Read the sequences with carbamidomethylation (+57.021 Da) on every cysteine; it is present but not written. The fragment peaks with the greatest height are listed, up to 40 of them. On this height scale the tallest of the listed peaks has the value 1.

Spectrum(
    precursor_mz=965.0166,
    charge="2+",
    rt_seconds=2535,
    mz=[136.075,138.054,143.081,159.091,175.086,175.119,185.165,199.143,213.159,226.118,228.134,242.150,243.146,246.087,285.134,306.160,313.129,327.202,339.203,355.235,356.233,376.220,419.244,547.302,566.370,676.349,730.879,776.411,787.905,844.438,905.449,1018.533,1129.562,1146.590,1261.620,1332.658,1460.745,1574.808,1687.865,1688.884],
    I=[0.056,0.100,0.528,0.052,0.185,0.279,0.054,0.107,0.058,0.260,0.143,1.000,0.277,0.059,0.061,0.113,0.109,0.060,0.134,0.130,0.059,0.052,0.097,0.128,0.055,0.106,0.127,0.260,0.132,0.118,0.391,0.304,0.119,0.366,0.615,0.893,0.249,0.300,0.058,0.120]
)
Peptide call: (carb)-VVLNKADQIETQQLMR 0.99
Monoisotopic mass: 1928.0149 Da
Precursor mass error: +1.9 ppm
Matched intensity: 82%
Cleavages seen: 14 of 15
Precursor neutral mass: 1928.019 Da
Explained peaks: b2+ = 242.150, y11+ = 1332.658, y10+ = 1261.620, b1+ = 143.081, y7+ = 905.449, y9+ = 1146.590, y8+ = 1018.533, y13+ = 1574.808, y1+ = 175.119, int(NK) = 243.146, y6+ = 776.411, y12+ = 1460.745, int(LN) = 228.134, y13++ = 787.905, b3+ = 355.235, y4+ = 547.302, y12++ = 730.879, y9-NH3+ = 1129.562, y14++ = 844.438, y2+ = 306.160, y3+ = 419.244, int(VLN) = 327.202, y14+ = 1687.865, int(VL) = 213.159, int(VL-CO) = 185.165

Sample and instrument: The analysed material came from Homo sapiens. Tissue protein digested; peptides fractionated by basic reversed-phase LC into 12 fractions; label-free LC-MS/MS on Q Exactive (data-dependent acquisition), duplicate injections. Experimental condition: material: lung tissue; clinical group: lung squamous cell carcinoma tumor; method: label-free LC-MS/MS, Q Exactive, basic reversed-phase fractionation; fraction: bRPLC fraction 06. The digesting enzyme was trypsin. Method used for fragmentation: HCD.